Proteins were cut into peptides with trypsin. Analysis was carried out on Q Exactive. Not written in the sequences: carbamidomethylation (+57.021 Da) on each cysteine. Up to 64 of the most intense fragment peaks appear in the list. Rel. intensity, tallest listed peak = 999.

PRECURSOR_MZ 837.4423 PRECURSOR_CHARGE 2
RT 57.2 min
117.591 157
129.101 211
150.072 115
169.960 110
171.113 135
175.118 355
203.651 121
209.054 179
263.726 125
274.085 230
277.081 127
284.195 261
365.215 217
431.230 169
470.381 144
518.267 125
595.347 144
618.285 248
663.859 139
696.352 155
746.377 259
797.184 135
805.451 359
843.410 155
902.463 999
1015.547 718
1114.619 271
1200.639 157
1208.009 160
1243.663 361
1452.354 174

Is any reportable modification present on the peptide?
Affirmative: oxidation on M4.

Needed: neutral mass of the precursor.
Take the m/z, subtract 1.00728, multiply what remains by 2, and you get 1672.870 Da.

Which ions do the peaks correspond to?
- 175.118: y1 +R
- 618.285: y5
- 746.377: y6 +K
- 902.463: y8 +GV
- 1015.547: y9 +L
- 1114.619: y10 +V
- 1243.663: y11 +E
- 171.113: b2 +LG
- 284.195: b3 +L
- 431.230: b4 +M[+15.9949]
- 595.347: b6-CH4SO
- 805.451: parent-CH4SO^2

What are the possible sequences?
- LGLM[+15.9949]EVLGVKNEAER (firm)

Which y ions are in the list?
y1, y5, y6, y8, y9, y10 and y11.

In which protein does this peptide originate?
DUF3209 domain-containing protein (NITMOv2_1591, A0A0K2GAP3), residues 11 to 25.

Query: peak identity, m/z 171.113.
The peak at m/z 171.113 comes from b2, that is, the first 2 residues (LG), charge 1+.